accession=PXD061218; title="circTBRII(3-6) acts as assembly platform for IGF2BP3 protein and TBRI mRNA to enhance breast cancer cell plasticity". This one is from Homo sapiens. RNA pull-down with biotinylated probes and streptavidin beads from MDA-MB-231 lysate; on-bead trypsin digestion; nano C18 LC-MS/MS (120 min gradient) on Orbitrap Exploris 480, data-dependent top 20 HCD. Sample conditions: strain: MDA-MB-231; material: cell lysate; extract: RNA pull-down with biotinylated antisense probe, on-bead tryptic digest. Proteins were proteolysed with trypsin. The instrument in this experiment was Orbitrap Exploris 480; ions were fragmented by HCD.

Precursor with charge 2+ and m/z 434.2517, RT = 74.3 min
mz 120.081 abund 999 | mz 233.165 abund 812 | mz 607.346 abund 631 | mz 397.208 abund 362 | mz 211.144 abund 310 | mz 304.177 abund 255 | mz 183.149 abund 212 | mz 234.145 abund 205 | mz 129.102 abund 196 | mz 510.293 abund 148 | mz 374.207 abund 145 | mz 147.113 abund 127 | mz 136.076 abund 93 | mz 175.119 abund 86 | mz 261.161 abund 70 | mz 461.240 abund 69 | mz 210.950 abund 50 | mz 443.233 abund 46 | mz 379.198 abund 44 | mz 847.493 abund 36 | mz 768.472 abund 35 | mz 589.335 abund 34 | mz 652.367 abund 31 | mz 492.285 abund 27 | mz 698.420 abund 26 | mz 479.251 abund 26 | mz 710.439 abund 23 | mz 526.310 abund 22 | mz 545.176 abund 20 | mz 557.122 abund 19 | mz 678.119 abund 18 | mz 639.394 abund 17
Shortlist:
1. FIPLYSK - 99%
Share of listed intensity explained: 91% | Bonds covered: 5 of 6 | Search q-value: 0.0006 | Neutral mass: 866.489 Da | Stretches of unproven order: F1-I2
Peak assignments:
120.081  F immonium
129.102  y1-H2O
136.076  Y immonium
147.113  y1
183.149  internal IP-CO
211.144  internal IP
233.165  a2
234.145  y2
261.161  b2
304.177  y5 2+
374.207  internal PLY
379.198  y3-H2O
397.208  y3
461.240  internal PLYS
492.285  y4-H2O
510.293  y4
589.335  y5-H2O
607.346  y5